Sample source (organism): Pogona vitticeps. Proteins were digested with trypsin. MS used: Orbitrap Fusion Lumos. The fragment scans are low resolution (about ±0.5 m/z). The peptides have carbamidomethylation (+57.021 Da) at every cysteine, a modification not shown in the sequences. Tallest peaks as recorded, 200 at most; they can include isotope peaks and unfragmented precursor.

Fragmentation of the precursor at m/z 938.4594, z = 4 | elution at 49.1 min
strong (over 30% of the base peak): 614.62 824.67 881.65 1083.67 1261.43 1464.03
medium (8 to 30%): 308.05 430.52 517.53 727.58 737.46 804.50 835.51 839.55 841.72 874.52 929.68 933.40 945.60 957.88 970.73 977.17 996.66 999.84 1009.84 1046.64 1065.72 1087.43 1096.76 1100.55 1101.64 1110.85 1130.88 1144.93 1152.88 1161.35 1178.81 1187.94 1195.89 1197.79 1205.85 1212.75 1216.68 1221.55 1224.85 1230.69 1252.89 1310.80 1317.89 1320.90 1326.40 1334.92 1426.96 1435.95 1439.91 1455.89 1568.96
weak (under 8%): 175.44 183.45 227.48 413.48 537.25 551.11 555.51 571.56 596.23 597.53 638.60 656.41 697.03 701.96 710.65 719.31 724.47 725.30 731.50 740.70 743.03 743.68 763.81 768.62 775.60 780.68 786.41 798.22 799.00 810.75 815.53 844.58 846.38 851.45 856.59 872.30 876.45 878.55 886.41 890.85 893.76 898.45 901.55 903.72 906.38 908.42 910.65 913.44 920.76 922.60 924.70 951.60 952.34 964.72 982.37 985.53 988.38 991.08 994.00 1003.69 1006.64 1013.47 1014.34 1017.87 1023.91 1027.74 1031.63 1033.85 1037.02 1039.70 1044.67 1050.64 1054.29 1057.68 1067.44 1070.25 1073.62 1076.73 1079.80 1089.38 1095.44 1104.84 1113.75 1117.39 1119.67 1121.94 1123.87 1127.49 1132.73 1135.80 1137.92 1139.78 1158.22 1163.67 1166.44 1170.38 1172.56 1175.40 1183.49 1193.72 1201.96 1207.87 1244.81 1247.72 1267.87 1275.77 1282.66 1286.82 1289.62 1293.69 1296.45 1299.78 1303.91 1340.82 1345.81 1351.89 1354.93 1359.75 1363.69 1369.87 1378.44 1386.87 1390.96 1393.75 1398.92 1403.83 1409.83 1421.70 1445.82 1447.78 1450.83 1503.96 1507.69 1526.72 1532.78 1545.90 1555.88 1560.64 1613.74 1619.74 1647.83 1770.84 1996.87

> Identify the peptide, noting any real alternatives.
- MSTKSSDHPEPLHTSRINSISSQFSDGPIPSPSAR | 0.99

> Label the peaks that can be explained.
614.62 y6, 881.65 y9, 1261.43 b23²⁺, 1464.03 b27²⁺, 1083.67 y11, 824.67 y8, 874.52 b8, 996.66 y10, 1435.95 b26²⁺, 1230.69 y12, 1152.88 y22²⁺, 957.88 b26³⁺, 1334.92 b24²⁺, 1144.93 b21-H2O²⁺ or y32³⁺, 430.52 y4, 737.46 b7, 308.05 y6²⁺, 1310.80 b12, 1426.96 b26-H2O²⁺, 1100.55 b10, 1221.55 y23²⁺, 727.58 y7, 517.53 y5, 1065.72 y11-H2O, 1445.82 y14, 1447.78 b13

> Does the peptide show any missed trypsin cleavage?
2, located after K4 and R16.

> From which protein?
Receptor-type tyrosine-protein phosphatase N2 (PTPRN2, A0ABM5GMW9), residues 727 to 761.